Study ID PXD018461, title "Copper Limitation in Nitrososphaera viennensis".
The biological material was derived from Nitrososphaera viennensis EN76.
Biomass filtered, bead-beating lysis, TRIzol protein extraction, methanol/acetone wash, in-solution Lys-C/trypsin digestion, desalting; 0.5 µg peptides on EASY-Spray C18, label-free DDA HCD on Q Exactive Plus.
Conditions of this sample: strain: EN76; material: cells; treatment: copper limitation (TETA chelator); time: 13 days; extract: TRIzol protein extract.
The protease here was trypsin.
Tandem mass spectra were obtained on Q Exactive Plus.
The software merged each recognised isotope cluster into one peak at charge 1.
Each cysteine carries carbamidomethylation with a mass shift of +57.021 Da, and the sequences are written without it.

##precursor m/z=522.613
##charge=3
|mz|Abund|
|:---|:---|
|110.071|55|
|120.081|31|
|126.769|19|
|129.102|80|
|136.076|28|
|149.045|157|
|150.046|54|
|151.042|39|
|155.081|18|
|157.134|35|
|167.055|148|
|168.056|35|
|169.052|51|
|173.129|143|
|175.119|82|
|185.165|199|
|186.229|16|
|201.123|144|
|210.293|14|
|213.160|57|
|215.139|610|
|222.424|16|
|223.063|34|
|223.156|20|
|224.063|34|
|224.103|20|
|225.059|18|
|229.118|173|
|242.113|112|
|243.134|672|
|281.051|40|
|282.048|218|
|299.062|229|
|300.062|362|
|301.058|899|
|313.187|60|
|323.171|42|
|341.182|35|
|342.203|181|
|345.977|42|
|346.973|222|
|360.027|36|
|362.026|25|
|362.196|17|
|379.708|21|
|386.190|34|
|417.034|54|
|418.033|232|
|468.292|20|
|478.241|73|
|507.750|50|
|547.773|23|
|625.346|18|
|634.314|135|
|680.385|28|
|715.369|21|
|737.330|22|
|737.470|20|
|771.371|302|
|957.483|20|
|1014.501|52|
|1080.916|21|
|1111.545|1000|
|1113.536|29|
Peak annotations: immonium H (110.071) | internal-PG (155.081) | y1 (175.119) | internal-VL-CO (185.165) | internal-EV-CO (201.123) | internal-VL (213.160) | a2 (215.139) | internal-PGS-H2O (224.103) | internal-EV (229.118) | internal-PGS (242.113) | b2 (243.134) | internal-PGSV (341.182) | b3 (342.203) | y5^2 (386.190) | internal-PGSVH (478.241) | y8^2 (507.750) | y4 (634.314) | y5 (771.371) | y8 (1014.501) | y9 (1111.545)
Proposed peptides:
- IEVLPGSVHLWCR, secure, 99%
Modified residues: only the fixed ones
Calculated monoisotopic mass: 1564.8184 Da
Matched intensity: 52%
Cleavages seen: 7 of 12
Protein: Uncharacterized protein (NVIE_027770, A0A060HKL0)
Neutral mass: 1564.817 Da
Residues whose order the peaks leave open: I1-E2, G6-V8, L10-C12